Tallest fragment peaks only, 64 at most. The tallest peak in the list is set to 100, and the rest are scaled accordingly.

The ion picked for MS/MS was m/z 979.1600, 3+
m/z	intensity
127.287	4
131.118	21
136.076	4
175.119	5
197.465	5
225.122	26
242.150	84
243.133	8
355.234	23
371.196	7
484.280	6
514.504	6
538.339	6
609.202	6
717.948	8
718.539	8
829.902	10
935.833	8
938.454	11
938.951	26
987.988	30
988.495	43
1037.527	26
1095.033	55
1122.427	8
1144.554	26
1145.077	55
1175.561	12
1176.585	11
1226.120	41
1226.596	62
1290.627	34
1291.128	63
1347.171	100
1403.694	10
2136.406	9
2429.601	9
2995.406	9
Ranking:
1) LQLEYVDVVFANRPDSNTPMEEIVR with an M+1 precursor | strong
PTMs: none
Formula: C129H204N34O42S
Calculated monoisotopic mass: 2933.4593 Da
Bond coverage: 10 of 24
Order not shown by the fragments: L1-Q2, F10-D15, S16-V24
Assignments: y23^2+ at 1347.171 | b2 at 242.150 | y22^2+ isotope at 1291.128 | y19^2+ at 1095.033 | y17^2+ isotope at 988.495 | y21^2+ at 1226.120 | y22^2+ at 1290.627 | y17^2+ at 987.988 | b2-17 at 225.122 | y16^2+ isotope at 938.951 | y20^2+ at 1144.554 | y18^2+ at 1037.527 | b3 at 355.234 | y10 at 1175.561 | y16^2+ at 938.454 | int(LE) at 243.133 | b4 at 484.280 | y1 at 175.119 | Y immonium at 136.076

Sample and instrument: Material from Homo sapiens was analysed. The digestion used trypsin. Fragmented by HCD.